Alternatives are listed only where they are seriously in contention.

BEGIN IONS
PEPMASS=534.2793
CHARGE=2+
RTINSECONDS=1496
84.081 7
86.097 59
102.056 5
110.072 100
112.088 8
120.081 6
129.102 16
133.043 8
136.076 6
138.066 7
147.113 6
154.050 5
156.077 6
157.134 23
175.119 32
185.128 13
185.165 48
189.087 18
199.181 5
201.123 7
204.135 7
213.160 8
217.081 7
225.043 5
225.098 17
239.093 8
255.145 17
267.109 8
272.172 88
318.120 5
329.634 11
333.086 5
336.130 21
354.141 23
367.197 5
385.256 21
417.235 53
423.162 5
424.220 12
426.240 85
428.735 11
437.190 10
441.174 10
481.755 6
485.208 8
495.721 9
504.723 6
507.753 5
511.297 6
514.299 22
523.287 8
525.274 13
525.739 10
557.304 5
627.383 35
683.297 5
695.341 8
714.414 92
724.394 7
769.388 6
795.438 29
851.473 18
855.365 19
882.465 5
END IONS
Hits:
  SEHSLELPR - 99%
Mods: none
Formula: C45H74N14O16
Precursor mass error: +3.1 ppm
Share of listed intensity explained: 67%
Backbone bonds with an ion: 7 of 8
Observed mass: 1066.544 Da
Matched peaks: 175.119 y1 +R; 272.172 y2 +P; 385.256 y3 +L; 514.299 y4 +E; 627.383 y5 +L; 714.414 y6 +S; 851.473 y7 +H; 426.240 y7(2+); 217.081 b2 +SE; 354.141 b3 +H; 441.174 b4 +S; 683.297 b6 +LE; 255.145 y2-NH3; 417.235 y7-H2O(2+); 481.755 y8-H2O(2+); 336.130 b3-H2O; 423.162 b4-H2O; 189.087 a2; 525.274 precursor-H2O(2+); 201.123 internal-SL; 225.098 internal-HS; 267.109 internal-EH; 86.097 Imm-L/I; 102.056 Imm-E; 110.072 Imm-H; 112.088 Imm-R-NH3

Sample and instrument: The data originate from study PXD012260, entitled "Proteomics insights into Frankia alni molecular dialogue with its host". The sample derives from Frankia alni ACN14a. The sample: strain: ACN14a. Protease used: trypsin. Measured on Q Exactive.